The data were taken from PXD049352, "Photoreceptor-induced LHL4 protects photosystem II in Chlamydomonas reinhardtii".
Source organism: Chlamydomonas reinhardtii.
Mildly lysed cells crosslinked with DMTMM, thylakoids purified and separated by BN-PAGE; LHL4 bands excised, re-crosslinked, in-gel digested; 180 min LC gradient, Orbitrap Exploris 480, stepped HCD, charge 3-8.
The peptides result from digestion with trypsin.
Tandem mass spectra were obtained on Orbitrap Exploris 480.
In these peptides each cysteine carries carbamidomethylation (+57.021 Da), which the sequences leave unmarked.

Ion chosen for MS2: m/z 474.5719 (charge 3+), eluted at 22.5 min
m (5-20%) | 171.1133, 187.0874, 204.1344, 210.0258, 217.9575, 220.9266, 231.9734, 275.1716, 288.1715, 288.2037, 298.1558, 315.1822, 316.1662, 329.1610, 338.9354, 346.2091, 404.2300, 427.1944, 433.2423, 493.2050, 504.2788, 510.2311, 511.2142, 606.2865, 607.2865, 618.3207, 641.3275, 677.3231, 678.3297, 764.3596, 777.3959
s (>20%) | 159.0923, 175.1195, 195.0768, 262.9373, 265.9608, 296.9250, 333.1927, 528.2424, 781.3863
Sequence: KSNN[Ammonia-loss]TIYNASAAGK
Confidence in the match: outside chance, 35%
Competing matches: KSN[Ammonia-loss]NTIYNASAAGK (outside chance, 35%)
The doubt is over which residue is modified.
Fragment matches under the best match: 204.13 (y2) | 275.17 (y3) | 346.21 (y4) | 427.19 (b4) | 433.24 (y5) | 504.28 (y6) | 510.23 (b5-H2O) | 511.21 (b5-NH3) | 528.24 (b5) | 618.32 (y7) | 641.33 (b6) | 764.36 (y8-NH3) | 781.39 (y8)